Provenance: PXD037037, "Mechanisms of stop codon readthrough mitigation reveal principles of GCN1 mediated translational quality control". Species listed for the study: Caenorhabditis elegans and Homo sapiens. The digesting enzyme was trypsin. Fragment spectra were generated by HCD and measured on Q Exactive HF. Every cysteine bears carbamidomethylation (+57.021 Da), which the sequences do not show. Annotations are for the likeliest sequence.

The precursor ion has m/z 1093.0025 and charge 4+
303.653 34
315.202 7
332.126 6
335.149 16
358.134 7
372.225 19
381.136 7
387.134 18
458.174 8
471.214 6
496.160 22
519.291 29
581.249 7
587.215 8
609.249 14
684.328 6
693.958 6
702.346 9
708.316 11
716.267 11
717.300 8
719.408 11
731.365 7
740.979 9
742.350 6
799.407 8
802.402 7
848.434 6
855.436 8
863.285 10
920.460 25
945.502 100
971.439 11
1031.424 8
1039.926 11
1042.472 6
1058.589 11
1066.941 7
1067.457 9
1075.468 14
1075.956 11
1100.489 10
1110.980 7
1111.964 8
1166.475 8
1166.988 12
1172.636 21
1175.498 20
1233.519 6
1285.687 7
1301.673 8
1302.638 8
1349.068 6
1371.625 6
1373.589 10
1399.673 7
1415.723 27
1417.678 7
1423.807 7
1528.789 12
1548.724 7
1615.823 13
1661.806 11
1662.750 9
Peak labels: 315.202 = y3 | 372.225 = y4 | 519.291 = y5 | 719.408 = y7 | 945.502 = y9 | 1058.589 = y10 | 1172.636 = y11 | 1301.673 = y12 | 1415.723 = y13 | 1528.789 = y14 | 1371.625 = y38^3 | 1039.926 = b18^2 | 1075.468 = b19^2 | 1110.980 = b20^2 | 1175.498 = b21^2 | 387.134 = b3-NH3 | 458.174 = b4-NH3 | 587.215 = b5-NH3 | 716.267 = b6-NH3 | 863.285 = b7-NH3 | 1031.424 = b18-NH3^2 | 1066.941 = b19-NH3^2 | 1166.475 = b21-H2O^2 | 1166.988 = b21-NH3^2 | 332.126 = int. AEM | 358.134 = int. NEN
ID: QQM(+15.99)AEEM(+15.99)VEAAGEDERELAAEMAAAFLNENLPESIFGAPK (90%)
Share of listed intensity explained: 52%
Bond coverage: 15 of 39